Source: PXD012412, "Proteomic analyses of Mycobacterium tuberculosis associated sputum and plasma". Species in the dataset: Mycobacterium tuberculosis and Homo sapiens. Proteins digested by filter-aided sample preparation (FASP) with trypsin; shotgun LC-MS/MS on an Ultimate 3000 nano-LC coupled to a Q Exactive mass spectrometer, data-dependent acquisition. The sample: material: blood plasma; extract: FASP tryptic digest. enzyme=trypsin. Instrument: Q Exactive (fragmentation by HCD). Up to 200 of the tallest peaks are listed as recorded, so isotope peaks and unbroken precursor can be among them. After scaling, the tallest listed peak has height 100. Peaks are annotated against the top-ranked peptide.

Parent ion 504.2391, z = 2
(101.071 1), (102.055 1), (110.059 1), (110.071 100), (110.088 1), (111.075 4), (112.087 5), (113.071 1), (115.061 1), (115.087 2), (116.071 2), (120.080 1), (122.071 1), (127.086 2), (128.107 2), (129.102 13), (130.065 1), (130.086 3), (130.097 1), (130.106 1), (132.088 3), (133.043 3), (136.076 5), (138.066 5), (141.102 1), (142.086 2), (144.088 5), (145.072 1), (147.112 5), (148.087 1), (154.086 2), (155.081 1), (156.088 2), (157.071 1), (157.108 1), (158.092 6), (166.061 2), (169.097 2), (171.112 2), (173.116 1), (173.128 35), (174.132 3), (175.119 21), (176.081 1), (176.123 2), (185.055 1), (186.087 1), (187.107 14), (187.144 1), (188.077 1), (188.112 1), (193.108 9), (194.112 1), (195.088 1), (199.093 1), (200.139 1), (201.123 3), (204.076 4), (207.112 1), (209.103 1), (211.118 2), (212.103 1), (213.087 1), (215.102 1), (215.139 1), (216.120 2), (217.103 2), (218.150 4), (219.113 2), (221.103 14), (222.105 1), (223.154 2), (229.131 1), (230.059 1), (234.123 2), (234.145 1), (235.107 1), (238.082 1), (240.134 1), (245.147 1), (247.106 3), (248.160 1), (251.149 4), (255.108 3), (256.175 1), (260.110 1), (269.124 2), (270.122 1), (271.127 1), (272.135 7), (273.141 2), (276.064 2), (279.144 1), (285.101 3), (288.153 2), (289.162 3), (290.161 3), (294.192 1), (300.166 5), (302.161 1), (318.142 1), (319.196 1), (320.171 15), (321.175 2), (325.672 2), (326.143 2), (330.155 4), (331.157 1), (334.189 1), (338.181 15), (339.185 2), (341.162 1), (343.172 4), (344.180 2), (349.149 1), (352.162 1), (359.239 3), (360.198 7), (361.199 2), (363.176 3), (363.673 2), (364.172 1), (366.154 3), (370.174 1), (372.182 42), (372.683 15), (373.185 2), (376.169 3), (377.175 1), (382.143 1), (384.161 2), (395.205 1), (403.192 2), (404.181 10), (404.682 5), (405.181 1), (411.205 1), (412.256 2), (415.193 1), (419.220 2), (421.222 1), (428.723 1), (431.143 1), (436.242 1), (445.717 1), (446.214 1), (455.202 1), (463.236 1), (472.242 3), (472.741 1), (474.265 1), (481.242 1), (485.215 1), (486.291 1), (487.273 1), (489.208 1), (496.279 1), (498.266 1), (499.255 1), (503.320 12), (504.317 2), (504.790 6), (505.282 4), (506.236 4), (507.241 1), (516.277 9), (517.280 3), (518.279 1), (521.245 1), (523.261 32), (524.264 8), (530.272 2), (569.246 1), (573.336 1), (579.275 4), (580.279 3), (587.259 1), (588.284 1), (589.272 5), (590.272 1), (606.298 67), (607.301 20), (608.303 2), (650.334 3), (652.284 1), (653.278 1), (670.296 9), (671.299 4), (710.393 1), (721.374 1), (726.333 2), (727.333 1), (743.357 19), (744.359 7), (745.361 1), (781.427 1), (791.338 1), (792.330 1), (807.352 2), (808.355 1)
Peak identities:
ion	m/z
y1	175.119
y2	289.162
y3	360.198
y4	523.261
y5	670.296
y6	807.352
y6^2	404.181
b2	201.123
b3	338.181
b4	485.215
y1-H2O	157.108
y1-NH3	158.092
y2-NH3	272.135
y3-NH3	343.172
y4-NH3	506.236
y5-CH4SO	606.298
y6-CH4SO	743.357
y6-CH4SO^2	372.182
b3-H2O	320.171
a2	173.128
parent-CH4SO^2	472.242
AN internal	186.087
YA-CO internal	207.112
LH-CO internal	223.154
YA internal	235.107
LH internal	251.149
HM[Oxidation] internal	285.101
YAN internal	349.149
M[Oxidation]YA internal	382.143
imm(H)	110.071
imm(R-NH3)	112.087
imm(Y)	136.076
imm(H) isotope	111.075
a2 isotope	174.132
y1 isotope	176.123
b3-H2O isotope	321.175
b3 isotope	339.185
y3 isotope	361.199
y6-CH4SO^2 isotope	372.683
y6-CH4SO^2 2nd isotope	373.185
y6^2 isotope	404.682
y6^2 2nd isotope	405.181
parent-CH4SO^2 isotope	472.741
y4-NH3 isotope	507.241
y4 isotope	524.264
y5-CH4SO isotope	607.301
y5-CH4SO 2nd isotope	608.303
y5 isotope	671.299
y6-CH4SO isotope	744.359
y6-CH4SO 2nd isotope	745.361
y6 isotope	808.355
Sequences that fit:
* SLHM[Oxidation]YANR - 99%
Modified residues: oxidation on M4
Chemical formula: C42H66N14O13S
Intensity explained: 62%
Protein match: Apolipoprotein B-100 (APOB, P04114)
Organism: Homo sapiens